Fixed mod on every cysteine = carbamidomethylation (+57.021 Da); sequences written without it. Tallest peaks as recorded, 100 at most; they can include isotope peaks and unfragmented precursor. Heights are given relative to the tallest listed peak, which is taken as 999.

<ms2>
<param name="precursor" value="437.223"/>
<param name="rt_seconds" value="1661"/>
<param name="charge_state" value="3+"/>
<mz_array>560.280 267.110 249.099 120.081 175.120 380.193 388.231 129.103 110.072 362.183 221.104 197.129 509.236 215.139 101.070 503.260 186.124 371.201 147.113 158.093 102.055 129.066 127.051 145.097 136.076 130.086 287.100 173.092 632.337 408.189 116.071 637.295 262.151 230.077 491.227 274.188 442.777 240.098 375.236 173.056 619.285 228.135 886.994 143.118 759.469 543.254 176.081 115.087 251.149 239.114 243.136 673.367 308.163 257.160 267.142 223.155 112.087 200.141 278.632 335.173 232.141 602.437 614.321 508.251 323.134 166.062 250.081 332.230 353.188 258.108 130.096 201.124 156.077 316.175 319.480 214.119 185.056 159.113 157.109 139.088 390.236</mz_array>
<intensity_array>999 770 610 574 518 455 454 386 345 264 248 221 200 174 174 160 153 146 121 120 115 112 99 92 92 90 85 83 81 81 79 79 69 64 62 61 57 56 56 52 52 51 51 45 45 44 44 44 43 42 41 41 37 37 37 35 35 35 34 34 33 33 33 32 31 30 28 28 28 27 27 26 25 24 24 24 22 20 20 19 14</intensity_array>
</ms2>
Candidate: EHIEQIGDNVR (99%)
Modified residues: none
Bonds covered: 9 of 10
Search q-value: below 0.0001
Neutral mass: 1308.647 Da
Residues whose order the peaks leave open: E1-H2
Labelled peaks:
- Q immonium, 101.07
- a1, 102.06
- H immonium, 110.07
- R-NH3 immonium, 112.09
- y1-H2O, 157.11
- y1-NH3, 158.09
- internal GD, 173.06
- y1, 175.12
- internal NV-CO, 186.12
- internal NV, 214.12
- internal IE-CO, 215.14
- internal HI-CO, 223.16
- internal DN, 230.08
- a2, 239.11
- internal EQ-H2O, 240.10
- internal IE, 243.14
- b2-H2O, 249.10
- internal HI, 251.15
- y2-NH3, 257.16
- internal EQ, 258.11
- b2, 267.11
- y2, 274.19
- internal GDN, 287.10
- b3-H2O, 362.18
- y3-NH3, 371.20
- b3, 380.19
- y3, 388.23
- b4-H2O, 491.23
- y4, 503.26
- internal HIEQ, 508.25
- b4, 509.24
- y5-NH3, 543.25
- y5, 560.28
- b5-H2O, 619.29
- b5, 637.30
- y6, 673.37

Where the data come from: The sample: material: cell pellet. Digestion enzyme: trypsin. MS/MS acquired on Q Exactive.